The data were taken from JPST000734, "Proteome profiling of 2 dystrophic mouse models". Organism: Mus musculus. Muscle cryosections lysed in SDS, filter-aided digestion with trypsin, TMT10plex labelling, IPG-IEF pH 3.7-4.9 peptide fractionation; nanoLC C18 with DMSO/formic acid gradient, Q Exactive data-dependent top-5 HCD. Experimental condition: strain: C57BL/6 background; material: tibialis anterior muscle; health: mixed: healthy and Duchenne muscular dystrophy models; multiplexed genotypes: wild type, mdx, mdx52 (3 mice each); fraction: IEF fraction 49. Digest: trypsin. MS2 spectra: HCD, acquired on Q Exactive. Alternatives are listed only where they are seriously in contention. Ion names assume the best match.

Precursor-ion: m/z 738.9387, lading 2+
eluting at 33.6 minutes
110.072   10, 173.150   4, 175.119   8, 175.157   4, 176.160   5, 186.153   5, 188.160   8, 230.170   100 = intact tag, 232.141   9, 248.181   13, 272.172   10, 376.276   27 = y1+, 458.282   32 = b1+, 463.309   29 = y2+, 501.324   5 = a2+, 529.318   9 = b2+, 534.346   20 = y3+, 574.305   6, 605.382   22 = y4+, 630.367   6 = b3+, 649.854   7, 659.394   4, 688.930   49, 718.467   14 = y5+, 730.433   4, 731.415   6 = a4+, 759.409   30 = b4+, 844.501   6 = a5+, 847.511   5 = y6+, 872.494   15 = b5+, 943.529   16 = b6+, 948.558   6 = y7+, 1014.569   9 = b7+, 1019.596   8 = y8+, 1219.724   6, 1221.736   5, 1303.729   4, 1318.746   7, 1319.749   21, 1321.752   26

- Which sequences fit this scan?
  (tmt)-K(succ)ATEIAASK(tmt) [90%]